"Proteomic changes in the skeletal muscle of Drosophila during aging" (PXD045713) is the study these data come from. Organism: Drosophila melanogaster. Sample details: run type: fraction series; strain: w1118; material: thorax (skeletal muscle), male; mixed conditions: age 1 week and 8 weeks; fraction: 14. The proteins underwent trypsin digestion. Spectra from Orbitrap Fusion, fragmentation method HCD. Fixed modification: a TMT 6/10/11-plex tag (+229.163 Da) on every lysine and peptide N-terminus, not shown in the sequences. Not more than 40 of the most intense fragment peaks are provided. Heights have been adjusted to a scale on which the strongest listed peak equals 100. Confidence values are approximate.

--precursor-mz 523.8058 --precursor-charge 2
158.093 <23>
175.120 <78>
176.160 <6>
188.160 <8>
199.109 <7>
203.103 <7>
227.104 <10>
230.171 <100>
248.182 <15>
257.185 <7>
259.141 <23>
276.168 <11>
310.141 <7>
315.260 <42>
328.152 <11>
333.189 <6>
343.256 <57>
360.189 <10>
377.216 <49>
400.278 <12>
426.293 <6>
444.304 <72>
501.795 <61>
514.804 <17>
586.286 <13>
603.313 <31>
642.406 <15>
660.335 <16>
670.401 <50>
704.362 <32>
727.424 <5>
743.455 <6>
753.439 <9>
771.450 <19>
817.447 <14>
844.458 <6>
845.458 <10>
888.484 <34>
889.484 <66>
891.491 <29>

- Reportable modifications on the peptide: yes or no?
  Modifications to report: none.

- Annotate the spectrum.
  175.120	y1 +R
276.168	y2 +T
377.216	y3 +T
603.313	y5 +PE
704.362	y6 +T
343.256	b1 +I
444.304	b2 +T
670.401	b4 +PE
771.450	b5 +T
158.093	y1-NH3
259.141	y2-NH3
360.189	y3-NH3
586.286	y5-NH3
426.293	b2-H2O
753.439	b5-H2O
315.260	a1
642.406	a4
743.455	a5
514.804	precursor-H2O++
199.109	internal-TP
203.103	internal-TT
227.104	internal-PE
310.141	internal-TPE-H2O
328.152	internal-TPE
230.171	cleaved tag

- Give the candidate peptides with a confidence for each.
  * ITPETTR: secure, 99%

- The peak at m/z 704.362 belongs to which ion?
  Peak m/z 704.362 -> y6: the last 6 residues (TPETTR), charge 1+.

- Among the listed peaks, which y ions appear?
  y1, y2, y3, y5 and y6.

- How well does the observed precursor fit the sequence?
  The m/z should be 523.8058 in theory, so the error is 0.0 ppm.

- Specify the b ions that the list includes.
  b1, b2, b4 and b5.